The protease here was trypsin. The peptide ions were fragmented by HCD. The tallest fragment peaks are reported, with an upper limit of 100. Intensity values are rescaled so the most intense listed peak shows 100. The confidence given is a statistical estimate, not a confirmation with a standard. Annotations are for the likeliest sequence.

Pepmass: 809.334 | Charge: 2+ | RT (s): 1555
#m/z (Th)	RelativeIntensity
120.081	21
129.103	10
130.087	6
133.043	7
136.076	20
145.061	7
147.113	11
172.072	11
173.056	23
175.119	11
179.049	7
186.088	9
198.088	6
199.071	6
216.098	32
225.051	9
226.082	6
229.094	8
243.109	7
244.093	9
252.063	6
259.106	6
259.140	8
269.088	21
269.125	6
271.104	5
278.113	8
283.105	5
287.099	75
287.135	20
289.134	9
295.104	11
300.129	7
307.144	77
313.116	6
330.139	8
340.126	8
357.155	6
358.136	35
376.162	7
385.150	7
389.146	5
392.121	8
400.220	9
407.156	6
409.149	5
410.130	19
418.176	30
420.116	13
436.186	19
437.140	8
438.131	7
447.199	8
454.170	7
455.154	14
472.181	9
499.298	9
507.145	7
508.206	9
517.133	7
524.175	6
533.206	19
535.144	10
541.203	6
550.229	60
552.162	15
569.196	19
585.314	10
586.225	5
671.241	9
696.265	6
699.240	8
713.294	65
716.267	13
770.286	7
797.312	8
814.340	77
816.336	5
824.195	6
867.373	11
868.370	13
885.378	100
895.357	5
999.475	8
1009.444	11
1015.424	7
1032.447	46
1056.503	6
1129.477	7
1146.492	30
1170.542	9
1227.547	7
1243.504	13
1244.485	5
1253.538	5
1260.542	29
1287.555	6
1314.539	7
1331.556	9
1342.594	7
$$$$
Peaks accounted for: 120.081 (imm(F)), 129.103 (y1-H2O), 130.087 (y1-NH3), 133.043 (imm(C(cam))), 136.076 (imm(Y)), 145.061 (a2), 147.113 (y1), 172.072 (int. GN), 173.056 (b2), 186.088 (int. NA), 216.098 (int. NE-CO), 226.082 (int. NE-H2O), 229.094 (int. NN), 243.109 (int. GNA), 244.093 (int. NE), 259.106 (a3), 269.088 (b3-H2O), 278.113 (int. YN), 287.099 (b3), 289.134 (y2-H2O), 300.129 (int. NAN), 307.144 (y2), 330.139 (a4), 340.126 (b4-H2O), 357.155 (int. GNAN), 358.136 (b4), 376.162 (int. NNF), 389.146 (int. YNE-H2O), 407.156 (int. YNE), 418.176 (y3-H2O), 436.186 (y3), 447.199 (int. ANNF), 454.170 (b5-H2O), 455.154 (b5-NH3), 472.181 (b5), 508.206 (int. TYNE), 533.206 (y4-NH3), 550.229 (y4), 569.196 (b6-NH3), 586.225 (b6), 696.265 (y5-NH3), 713.294 (y5), 716.267 (b7-NH3), 797.312 (y6-NH3), 814.340 (y6), 867.373 (y7-H2O), 885.378 (y7), 1015.424 (y8-NH3), 1032.447 (y8), 1146.492 (y9), 1243.504 (y10-NH3), 1260.542 (y10), 1314.539 (y11-NH3)
Call: DGNANNFATYNEC[Carbamidomethyl]K [0.99]
Modified residues: carbamidomethylation on C13; Elemental formula: C66H96N20O26S; Theoretical neutral mass: 1616.6525 Da; Order not fixed by the main ion series: D1-G2